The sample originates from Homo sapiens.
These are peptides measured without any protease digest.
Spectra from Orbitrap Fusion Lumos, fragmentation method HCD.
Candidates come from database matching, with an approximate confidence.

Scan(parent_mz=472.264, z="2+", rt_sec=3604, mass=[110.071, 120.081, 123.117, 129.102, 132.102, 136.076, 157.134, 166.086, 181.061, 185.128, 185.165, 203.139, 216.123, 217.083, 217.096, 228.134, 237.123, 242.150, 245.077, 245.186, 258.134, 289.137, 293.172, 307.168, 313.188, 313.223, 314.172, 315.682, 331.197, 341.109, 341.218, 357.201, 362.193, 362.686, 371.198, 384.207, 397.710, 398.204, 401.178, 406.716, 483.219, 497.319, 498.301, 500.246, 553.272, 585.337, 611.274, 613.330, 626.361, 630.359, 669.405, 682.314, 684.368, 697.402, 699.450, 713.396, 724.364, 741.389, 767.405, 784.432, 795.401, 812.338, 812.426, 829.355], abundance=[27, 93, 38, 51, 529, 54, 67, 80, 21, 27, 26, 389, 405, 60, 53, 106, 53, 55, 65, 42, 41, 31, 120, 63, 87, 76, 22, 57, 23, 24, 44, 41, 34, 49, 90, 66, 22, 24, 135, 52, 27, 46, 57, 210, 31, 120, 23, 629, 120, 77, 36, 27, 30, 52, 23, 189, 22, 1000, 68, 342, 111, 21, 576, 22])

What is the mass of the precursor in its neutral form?
The m/z less the proton mass (1.00728), all multiplied by 2, is 942.513 Da.

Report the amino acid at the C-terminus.
Leucine or isoleucine, written L/I.

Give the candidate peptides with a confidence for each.
- DERVLQAL (99%)

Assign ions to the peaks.
y1	132.102
y2	203.139
y3	331.197
y6	699.450
b2	245.077
b3	401.178
b4	500.246
b5	613.330
b5++	307.168
b6	741.389
b6++	371.198
b7	812.426
b7++	406.716
y2-H2O	185.128
y3-H2O	313.188
y3-NH3	314.172
b4-NH3	483.219
b6-NH3	724.364
b6-H2O++	362.193
b6-NH3++	362.686
b7-NH3	795.401
b7-H2O++	397.710
b7-NH3++	398.204
a2	217.083
a5	585.337
a6	713.396
a7	784.432
int LQ	242.150
int VLQ	341.218
int RVLQ	497.319
int ERVL	498.301